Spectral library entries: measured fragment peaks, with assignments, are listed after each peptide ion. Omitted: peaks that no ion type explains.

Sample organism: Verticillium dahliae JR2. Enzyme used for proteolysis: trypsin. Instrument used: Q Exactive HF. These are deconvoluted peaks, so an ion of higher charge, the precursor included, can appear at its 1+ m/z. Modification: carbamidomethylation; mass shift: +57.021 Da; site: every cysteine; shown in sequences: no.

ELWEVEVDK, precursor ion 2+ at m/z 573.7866
159.092, int 100 imm(W)
215.139, int 63 a2
718.362, int 48 y6
86.097, int 36 imm(L/I)
589.321, int 35 y5
904.445, int 34 y7
262.140, int 25 y2
490.251, int 24 y4
361.209, int 22 y3
316.129, int 22 internal WE
700.353, int 16 y6-H2O
129.103, int 16 y1-H2O
411.203, int 15 b3-H2O
229.118, int 14 internal EV
147.113, int 13 y1
84.081, int 12 imm(K-NH3)
444.215, int 10 y7-NH3++
84.045, int 10 imm(E-H2O)
358.159, int 10 internal EVE
102.056, int 10 a1
472.242, int 10 y4-H2O
201.123, int 8 internal EV-CO
544.239, int 8 internal WEVE
243.133, int 8 b2
415.196, int 7 internal WEV
130.086, int 6 y1-NH3
225.123, int 3 b2-H2O
244.131, int 3 y2-H2O
540.245, int 3 b4-H2O
272.175, int 2 internal LW-CO
288.134, int 2 internal WE-CO
300.171, int 2 internal LW
211.108, int 2 internal EV-H2O
Reliability: high

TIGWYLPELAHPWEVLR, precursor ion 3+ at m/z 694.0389
1346.721, int 100 y11
187.144, int 58 a2
799.447, int 50 y6
244.108, int 29 internal GW
936.507, int 22 y7
407.171, int 17 internal GWY
1007.544, int 16 y8
215.139, int 11 b2
159.092, int 10 imm(W)
340.187, int 9 internal LPE
216.114, int 9 internal GW-CO
1120.624, int 8 y9
1249.663, int 8 y10
548.284, int 8 internal PELAH
227.103, int 8 internal PE
411.224, int 6 internal PELA
272.161, int 5 b3
730.410, int 4 y12++
1622.864, int 4 y13
175.119, int 3 y1
1459.816, int 3 y12
199.108, int 3 internal PE-CO
702.393, int 3 y5
350.150, int 2 internal WY
387.273, int 2 y3
1865.952, int 2 y15
211.145, int 1 internal LP
1329.692, int 1 y11-NH3
183.149, int 1 internal LP-CO
Reliability: high

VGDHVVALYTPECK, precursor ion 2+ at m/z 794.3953
533.239, int 100 y4
508.252, int 55 b5
409.183, int 52 b4
307.143, int 51 y2
1080.540, int 50 y9
480.258, int 41 a5
381.188, int 31 a4
981.470, int 29 y8
607.321, int 28 b6
678.358, int 26 b7
634.287, int 26 y5
1587.780, int 25 precursor
791.443, int 23 b8
797.351, int 15 y6
910.438, int 15 y7
1179.602, int 14 y10
110.072, int 13 imm(H)
387.133, int 12 internal PEC
1055.558, int 11 b10
954.506, int 11 b9
1037.537, int 9 b10-H2O
237.135, int 9 internal HV
209.141, int 8 internal HV-CO
227.103, int 8 internal PE
289.132, int 7 y2-H2O
310.113, int 7 internal GDH
129.102, int 7 a2
418.176, int 6 y3-H2O
436.184, int 6 y3
253.093, int 6 internal DH
391.173, int 5 b4-H2O
147.113, int 5 y1
515.228, int 5 y4-H2O
490.237, int 5 b5-H2O
650.361, int 5 a7
136.076, int 5 imm(Y)
199.108, int 4 internal TP
290.118, int 4 y2-NH3
130.087, int 4 y1-NH3
616.280, int 4 y5-H2O
352.162, int 4 internal DHV
225.099, int 3 internal DH-CO
1281.649, int 3 b12
133.043, int 3 imm(C(cam))
763.447, int 3 a8
336.203, int 3 internal HVV
589.308, int 3 b6-H2O
779.344, int 2 y6-H2O
244.129, int 1 a3
785.393, int 1 precursor-H2O++
660.343, int 1 b7-H2O
Reliability: high

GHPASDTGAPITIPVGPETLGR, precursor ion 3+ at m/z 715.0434
925.511, int 100 y9
794.343, int 41 b9
729.390, int 24 y7
294.181, int 23 internal PIT-H2O
1087.516, int 15 b12-H2O
828.459, int 8 y8
672.368, int 8 y6
169.134, int 7 internal PV-CO
1139.642, int 7 y11
766.348, int 6 a9
1105.531, int 6 b12
183.150, int 5 internal PI-CO
1218.614, int 5 b13
312.192, int 5 internal PIT
195.088, int 5 b2
723.304, int 4 b8
776.332, int 4 b9-H2O
1038.601, int 4 y10
197.129, int 3 internal PV
908.486, int 3 y9-NH3
891.396, int 3 b10
446.273, int 3 y4
1004.479, int 3 b11
211.145, int 2 internal PI
371.156, int 2 internal PASD
254.150, int 2 internal PVG
1200.594, int 2 b13-H2O
175.119, int 1 y1
565.235, int 1 b6
712.362, int 1 y7-NH3
Reliability: high